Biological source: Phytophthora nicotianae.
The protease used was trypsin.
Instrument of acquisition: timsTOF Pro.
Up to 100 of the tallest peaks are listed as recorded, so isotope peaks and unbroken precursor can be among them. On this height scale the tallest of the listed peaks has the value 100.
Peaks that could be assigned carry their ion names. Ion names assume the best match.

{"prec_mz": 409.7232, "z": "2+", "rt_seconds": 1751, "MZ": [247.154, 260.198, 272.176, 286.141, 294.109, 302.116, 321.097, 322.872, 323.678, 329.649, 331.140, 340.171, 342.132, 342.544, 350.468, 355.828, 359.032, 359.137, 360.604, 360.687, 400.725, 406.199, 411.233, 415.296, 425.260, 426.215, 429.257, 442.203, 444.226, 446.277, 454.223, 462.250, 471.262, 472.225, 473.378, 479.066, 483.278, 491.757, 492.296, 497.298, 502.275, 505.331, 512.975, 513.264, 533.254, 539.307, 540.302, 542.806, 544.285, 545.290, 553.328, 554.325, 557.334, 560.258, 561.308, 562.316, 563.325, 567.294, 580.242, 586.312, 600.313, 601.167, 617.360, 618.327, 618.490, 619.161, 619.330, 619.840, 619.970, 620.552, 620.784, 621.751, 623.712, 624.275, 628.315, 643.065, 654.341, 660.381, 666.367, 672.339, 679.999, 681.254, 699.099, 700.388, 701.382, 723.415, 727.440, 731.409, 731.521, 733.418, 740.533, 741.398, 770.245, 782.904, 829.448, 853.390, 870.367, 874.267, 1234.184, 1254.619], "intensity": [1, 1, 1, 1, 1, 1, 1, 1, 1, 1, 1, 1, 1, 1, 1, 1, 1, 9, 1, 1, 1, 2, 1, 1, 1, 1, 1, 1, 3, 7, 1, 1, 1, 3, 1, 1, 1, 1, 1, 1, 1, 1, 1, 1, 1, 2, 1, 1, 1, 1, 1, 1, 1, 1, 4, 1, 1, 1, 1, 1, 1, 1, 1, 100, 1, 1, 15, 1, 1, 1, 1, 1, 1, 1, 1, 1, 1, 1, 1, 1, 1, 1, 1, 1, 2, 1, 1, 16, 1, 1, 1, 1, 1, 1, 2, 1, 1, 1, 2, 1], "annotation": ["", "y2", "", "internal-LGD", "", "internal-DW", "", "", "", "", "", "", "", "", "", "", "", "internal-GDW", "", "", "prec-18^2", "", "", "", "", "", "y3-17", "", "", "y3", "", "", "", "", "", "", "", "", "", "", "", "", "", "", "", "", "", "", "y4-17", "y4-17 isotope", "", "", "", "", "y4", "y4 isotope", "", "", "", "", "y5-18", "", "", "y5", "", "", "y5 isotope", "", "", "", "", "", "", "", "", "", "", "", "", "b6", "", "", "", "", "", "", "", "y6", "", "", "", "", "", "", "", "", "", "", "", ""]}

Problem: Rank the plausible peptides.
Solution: SLGDWLK
Estimated confidence: 99%

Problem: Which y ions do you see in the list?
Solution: y2, y3, y4, y5 and y6.

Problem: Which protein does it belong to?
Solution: Uncharacterized protein (AM588_10006240, A0A0W8DI62), residues 206 to 212 (not unique: other genes encoding it, 1).

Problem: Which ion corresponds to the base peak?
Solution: m/z 618.327 is identified as y5, representing the last 5 residues (GDWLK), charge 1+.

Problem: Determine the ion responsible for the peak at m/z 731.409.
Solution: Ion: y6. m/z: 731.409. Corresponds to the last 6 residues (LGDWLK), charge 1+.